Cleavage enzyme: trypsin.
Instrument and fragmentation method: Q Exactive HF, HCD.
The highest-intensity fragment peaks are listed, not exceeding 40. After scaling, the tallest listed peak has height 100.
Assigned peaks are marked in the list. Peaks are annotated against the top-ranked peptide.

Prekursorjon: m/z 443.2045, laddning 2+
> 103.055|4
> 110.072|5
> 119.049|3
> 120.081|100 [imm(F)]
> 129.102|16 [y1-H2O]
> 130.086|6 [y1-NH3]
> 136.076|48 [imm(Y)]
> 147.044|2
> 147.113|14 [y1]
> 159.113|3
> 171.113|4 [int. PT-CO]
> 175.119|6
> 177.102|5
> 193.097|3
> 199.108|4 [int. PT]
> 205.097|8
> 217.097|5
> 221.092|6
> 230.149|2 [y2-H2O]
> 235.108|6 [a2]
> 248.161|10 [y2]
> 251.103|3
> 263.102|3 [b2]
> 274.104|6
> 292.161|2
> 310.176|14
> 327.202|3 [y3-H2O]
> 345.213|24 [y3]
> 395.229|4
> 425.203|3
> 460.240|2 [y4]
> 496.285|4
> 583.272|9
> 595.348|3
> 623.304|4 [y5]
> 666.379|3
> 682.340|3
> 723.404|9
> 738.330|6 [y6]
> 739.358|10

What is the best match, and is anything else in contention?
FDYDPTK
Confidence: 0.99
Runners-up: none close